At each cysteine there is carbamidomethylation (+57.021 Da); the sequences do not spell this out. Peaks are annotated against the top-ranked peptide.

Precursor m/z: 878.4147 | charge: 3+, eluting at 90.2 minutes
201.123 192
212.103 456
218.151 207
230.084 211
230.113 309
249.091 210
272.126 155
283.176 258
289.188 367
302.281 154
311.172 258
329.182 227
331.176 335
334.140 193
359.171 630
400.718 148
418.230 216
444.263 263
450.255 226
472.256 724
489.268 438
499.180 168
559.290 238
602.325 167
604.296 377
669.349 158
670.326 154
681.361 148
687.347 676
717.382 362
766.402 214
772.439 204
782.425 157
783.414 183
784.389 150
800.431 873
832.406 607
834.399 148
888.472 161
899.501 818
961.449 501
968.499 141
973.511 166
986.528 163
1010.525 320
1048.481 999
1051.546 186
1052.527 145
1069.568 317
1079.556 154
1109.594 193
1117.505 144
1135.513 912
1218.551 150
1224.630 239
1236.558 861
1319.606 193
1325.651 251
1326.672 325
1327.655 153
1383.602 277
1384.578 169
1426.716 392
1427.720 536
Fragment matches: 218.151 y2 +AK, 289.188 y3 +A, 418.230 y4 +E, 489.268 y5 +A, 604.296 y6 +D, 717.382 y7 +L, 832.406 y8 +D, 961.449 y9 +E, 1048.481 y10 +S, 1135.513 y11 +S, 1236.558 y12 +T, 1383.602 y13 +M(+15.99), 212.103 b3 +PGG, 359.171 b4 +F, 472.256 b5 +I, 559.290 b6 +S, 687.347 b7 +Q, 800.431 b8 +L, 899.501 b9 +V, 986.528 b10 +S, 201.123 y2-17, 1117.505 y11-18, 1218.551 y12-18, 1319.606 y13-64, 670.326 b7-17, 782.425 b8-18, 1069.568 b11-18, 331.176 a4, 444.263 a5, 772.439 a8, 249.091 internal-M(+15.99)T, 272.126 internal-AEA
Possible sequences:
- PGGFISQLVSTYM(+15.99)TSSEDLDAEAAK, very strong, 99%
Modifications: oxidation on M13; Elemental formula: C113H177N27O43S; Monoisotopic mass: 2632.2214 Da; Mass error: +0.3 ppm; Matched intensity: 66%; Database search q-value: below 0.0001; Protein match: Uncharacterized protein (Esi_0220_0016, D8LIM4); Location: 2-26; Organism: Ectocarpus siliculosus
Probably mixed in: AGTVTTDVMLTLEEFK, charge 2, m/z 877.95; its peaks: 230.113 b3, 329.182 b4, 766.402 y6, 1010.525 y8, 1109.594 y9, 1426.716 y12

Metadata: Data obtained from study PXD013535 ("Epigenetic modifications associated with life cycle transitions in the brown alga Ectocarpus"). Sample: Ectocarpus siliculosus. Recorded for this sample: strain: Ec32; material: histones from isolated nuclei; extract: acid-extracted histones, SDS-PAGE gel band, protease digest. Proteins were subjected to digestion with trypsin. Run on Q Exactive HF-X, fragmented with HCD.